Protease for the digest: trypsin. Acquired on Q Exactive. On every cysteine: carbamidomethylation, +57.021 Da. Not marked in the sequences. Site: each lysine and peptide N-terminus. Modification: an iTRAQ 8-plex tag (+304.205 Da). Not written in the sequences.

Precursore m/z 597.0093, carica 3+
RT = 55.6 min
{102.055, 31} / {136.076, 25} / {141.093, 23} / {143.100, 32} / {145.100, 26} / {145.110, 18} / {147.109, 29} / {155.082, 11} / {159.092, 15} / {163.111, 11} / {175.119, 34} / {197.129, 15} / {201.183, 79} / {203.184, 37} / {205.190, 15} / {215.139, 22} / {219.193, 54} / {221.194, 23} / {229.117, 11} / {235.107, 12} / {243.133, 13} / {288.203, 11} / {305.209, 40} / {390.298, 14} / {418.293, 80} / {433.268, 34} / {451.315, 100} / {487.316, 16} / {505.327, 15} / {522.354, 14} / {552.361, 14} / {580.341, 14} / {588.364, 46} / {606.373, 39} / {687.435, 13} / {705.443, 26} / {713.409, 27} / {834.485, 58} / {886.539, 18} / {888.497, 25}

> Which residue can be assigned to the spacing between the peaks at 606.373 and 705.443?
With a residue mass of 99.068, valine (V) matches the gap of 99.070.

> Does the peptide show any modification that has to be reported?
Modifications to report: none.

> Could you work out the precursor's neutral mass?
1788.006 Da, obtained as 3 × (m/z − 1.00728).

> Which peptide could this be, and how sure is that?
ISTVELEDFK
How sure: confident
Other contenders: -

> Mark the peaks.
451.32 -> y1, 713.41 -> y3, 418.29 -> b1, 505.33 -> b2, 606.37 -> b3, 705.44 -> b4, 834.49 -> b5, 487.32 -> b2-H2O, 588.36 -> b3-H2O, 687.44 -> b4-H2O, 390.30 -> a1, 102.06 -> imm(E), 305.21 -> tag ion